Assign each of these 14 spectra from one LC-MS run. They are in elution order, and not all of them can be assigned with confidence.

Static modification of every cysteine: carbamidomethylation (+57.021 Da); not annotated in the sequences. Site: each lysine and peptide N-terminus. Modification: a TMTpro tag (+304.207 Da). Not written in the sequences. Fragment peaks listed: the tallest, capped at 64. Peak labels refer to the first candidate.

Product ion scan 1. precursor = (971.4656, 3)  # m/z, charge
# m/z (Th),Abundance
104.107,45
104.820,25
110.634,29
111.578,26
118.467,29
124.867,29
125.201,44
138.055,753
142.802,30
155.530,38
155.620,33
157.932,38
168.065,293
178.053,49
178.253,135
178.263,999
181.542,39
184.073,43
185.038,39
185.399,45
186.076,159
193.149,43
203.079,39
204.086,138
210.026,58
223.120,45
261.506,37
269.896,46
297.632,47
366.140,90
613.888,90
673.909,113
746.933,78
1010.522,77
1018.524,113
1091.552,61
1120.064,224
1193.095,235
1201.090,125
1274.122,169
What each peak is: none
Match: unidentified

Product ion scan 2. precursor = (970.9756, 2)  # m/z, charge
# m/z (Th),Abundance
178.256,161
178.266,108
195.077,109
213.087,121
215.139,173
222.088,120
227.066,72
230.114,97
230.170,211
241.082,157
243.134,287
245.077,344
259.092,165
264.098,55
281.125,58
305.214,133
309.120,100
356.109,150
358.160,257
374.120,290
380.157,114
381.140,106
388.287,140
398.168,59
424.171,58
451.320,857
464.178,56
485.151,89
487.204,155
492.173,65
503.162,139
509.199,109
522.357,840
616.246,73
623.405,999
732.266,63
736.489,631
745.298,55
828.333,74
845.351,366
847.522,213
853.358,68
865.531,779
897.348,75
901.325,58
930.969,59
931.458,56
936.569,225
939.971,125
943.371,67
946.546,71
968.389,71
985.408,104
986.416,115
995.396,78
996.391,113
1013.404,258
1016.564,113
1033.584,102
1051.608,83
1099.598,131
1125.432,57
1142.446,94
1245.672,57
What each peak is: none
Match: no peptide assigned

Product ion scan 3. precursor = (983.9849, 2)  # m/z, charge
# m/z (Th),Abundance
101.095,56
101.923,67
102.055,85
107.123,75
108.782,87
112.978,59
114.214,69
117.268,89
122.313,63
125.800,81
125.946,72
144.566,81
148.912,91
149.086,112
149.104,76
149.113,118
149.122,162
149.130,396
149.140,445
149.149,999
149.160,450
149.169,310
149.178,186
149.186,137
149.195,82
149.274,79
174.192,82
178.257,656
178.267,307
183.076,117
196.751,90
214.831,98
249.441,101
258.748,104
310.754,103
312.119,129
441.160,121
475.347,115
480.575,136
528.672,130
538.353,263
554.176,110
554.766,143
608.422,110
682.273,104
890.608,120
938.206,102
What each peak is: none
Match: no peptide assigned

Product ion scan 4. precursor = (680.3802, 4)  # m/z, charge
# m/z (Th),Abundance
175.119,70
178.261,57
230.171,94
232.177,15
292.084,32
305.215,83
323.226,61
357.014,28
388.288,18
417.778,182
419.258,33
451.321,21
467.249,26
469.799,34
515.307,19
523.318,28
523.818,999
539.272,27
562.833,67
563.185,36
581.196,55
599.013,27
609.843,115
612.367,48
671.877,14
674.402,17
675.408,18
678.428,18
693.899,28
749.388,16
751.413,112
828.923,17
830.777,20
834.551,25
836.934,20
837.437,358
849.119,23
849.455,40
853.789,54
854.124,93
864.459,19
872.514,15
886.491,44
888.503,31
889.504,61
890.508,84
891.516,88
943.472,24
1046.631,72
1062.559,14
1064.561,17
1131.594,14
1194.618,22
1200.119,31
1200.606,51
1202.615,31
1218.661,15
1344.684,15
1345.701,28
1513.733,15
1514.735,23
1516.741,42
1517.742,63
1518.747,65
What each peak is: none
Match: no confident match

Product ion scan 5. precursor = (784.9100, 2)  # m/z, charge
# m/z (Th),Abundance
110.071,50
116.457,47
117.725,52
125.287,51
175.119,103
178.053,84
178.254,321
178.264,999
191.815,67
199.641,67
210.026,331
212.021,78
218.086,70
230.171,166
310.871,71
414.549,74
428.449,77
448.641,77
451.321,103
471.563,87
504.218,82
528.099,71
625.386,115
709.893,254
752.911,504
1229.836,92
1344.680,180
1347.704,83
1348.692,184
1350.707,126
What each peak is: none
Match: unassigned

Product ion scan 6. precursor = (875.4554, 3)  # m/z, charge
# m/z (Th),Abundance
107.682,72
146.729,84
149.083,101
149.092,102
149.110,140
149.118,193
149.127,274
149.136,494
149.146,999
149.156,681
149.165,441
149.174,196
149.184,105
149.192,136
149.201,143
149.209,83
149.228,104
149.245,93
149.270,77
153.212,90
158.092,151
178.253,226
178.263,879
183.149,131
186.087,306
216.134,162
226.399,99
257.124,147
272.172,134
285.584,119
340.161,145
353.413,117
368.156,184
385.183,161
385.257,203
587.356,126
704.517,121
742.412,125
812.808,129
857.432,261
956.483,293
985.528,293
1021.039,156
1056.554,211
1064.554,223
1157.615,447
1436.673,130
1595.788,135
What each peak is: none
Match: no reliable match

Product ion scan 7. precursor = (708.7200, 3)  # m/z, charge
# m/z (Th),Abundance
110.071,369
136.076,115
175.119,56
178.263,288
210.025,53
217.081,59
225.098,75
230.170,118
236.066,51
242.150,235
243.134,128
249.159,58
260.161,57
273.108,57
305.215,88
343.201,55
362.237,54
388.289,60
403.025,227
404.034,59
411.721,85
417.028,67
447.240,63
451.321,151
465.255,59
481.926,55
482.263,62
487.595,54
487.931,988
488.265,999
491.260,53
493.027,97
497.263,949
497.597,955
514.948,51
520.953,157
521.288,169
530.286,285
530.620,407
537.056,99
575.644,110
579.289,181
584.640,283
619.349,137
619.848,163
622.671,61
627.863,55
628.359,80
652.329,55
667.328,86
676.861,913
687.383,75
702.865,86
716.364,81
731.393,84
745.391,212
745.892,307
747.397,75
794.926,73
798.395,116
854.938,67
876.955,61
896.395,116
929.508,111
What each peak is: none
Match: none found

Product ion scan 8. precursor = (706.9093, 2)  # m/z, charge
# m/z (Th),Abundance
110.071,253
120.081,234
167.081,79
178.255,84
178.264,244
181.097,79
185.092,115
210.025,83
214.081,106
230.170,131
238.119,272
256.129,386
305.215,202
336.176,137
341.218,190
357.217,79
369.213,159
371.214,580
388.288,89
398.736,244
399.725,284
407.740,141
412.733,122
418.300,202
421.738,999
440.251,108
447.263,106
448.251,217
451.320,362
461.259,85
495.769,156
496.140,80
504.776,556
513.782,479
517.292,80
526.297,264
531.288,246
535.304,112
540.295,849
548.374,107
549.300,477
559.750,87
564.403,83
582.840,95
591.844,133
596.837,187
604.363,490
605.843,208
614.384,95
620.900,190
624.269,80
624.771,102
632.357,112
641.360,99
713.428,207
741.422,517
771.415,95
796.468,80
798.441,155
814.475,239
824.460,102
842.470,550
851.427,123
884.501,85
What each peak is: none
Match: unassigned

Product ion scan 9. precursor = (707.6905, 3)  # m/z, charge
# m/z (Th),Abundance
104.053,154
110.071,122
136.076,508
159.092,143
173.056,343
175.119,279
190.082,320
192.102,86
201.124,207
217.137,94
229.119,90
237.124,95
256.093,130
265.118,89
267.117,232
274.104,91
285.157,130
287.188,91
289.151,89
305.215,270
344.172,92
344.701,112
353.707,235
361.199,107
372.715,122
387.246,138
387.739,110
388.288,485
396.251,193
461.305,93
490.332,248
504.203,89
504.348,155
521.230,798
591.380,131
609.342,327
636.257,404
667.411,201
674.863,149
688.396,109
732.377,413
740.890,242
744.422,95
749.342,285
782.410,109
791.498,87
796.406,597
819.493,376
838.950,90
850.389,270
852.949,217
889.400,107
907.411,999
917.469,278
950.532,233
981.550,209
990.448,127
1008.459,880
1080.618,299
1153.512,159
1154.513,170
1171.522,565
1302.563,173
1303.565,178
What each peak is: none
Match: unidentified

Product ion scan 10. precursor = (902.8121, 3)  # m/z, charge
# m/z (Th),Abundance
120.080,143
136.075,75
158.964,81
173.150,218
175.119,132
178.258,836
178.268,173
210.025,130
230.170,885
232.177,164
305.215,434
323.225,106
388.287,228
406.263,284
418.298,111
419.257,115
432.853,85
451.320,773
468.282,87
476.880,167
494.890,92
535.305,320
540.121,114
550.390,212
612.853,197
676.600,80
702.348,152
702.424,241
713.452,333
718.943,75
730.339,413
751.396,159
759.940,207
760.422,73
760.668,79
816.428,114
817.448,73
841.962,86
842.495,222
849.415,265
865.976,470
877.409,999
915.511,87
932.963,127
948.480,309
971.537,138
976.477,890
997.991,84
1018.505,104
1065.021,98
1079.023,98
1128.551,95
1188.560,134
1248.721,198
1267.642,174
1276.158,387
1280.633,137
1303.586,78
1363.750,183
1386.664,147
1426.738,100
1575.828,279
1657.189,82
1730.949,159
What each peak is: none
Match: unassigned

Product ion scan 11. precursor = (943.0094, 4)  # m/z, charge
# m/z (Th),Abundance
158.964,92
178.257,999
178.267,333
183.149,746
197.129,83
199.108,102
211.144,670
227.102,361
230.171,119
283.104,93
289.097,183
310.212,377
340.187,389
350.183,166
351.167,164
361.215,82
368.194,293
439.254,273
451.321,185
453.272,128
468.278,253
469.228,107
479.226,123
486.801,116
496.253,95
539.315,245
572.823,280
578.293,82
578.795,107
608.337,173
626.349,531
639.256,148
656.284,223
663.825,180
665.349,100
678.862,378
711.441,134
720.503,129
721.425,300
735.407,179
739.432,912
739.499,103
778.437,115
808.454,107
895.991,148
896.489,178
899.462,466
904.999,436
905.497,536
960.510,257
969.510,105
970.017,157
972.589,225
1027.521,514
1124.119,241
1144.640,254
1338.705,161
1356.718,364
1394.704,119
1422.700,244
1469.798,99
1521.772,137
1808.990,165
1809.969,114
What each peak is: none
Match: no reliable match

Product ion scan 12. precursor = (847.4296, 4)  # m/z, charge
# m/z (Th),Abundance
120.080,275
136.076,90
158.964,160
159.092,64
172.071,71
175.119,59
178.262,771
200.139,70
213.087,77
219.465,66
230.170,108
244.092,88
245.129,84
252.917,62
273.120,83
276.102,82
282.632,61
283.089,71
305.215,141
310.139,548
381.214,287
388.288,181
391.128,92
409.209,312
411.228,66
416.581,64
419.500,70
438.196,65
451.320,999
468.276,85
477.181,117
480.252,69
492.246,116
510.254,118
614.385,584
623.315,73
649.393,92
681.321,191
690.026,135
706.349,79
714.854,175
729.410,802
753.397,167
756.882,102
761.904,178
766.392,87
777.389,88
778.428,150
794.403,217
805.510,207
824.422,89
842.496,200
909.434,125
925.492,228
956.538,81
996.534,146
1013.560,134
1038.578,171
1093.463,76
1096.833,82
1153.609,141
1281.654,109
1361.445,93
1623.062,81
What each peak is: none
Match: unknown

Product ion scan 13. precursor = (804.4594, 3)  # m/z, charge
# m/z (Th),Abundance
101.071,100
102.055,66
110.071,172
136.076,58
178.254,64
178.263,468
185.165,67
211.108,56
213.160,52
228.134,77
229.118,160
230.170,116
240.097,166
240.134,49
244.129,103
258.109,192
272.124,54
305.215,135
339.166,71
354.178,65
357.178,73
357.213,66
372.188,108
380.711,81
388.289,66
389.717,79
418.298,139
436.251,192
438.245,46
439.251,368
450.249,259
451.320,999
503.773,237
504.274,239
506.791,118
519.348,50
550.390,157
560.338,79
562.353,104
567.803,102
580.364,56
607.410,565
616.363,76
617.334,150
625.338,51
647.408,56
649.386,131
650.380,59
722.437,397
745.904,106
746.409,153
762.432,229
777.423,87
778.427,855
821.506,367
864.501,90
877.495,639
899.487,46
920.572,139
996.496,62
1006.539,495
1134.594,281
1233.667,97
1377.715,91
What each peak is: none
Match: no confident match

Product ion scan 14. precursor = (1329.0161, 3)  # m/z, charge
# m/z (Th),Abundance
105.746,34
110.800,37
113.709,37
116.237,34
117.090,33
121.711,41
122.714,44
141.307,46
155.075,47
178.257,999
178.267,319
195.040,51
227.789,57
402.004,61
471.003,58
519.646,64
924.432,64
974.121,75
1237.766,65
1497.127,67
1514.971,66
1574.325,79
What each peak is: none
Match: not identified

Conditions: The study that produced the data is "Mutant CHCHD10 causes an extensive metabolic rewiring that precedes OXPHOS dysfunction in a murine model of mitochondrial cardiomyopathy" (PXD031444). Sampled organism(s): Mus musculus. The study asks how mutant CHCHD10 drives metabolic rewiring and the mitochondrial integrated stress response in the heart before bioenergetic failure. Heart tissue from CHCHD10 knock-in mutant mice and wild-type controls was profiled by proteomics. Sample details: material: heart. Enzymatic digestion was performed using trypsin. Note that the data were acquired on Orbitrap Fusion Lumos with HCD fragmentation.